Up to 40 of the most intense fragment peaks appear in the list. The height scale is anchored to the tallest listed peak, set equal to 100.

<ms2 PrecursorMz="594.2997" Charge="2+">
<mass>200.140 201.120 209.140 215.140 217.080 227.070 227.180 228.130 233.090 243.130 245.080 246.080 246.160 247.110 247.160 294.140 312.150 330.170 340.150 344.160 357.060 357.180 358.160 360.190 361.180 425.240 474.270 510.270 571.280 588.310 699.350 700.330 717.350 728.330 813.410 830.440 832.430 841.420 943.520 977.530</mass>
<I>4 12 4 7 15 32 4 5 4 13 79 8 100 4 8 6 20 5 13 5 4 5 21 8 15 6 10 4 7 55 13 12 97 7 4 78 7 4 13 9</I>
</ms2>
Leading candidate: EDILENLDAR (confidence 99%)
PTMs: none | Elemental formula: C49H82N14O20 | Share of listed intensity explained: 79% | Backbone bonds with an ion: 7 of 9 | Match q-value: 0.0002 | Protein match: 3-mercaptopyruvate sulfurtransferase (Mpst, P97532) | Protein positions: 167-176 | Precursor neutral mass: 1186.585 Da | Peptide ends: one end was not made by the enzyme
Assigned peaks: y2 (246.160) | y6 (717.350) | b2 (245.080) | y7 (830.440) | y5 (588.310) | b2-H2O (227.070) | b3 (358.160) | a2 (217.080) | y3 (361.180) | y8 (943.520) | y6-H2O (699.350) | b3-H2O (340.150) | y6-NH3 (700.330) | y4 (474.270) | y5-NH3 (571.280) | a3 (330.170) | int LEN (357.180) | y3-NH3 (344.160) | y7-NH3 (813.410)

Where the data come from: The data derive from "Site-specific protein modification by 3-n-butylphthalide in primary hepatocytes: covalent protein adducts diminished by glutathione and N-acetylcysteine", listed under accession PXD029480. The sample comes from Rattus norvegicus. Enzyme used for proteolysis: trypsin. Instrument for these spectra: Q Exactive HF-X.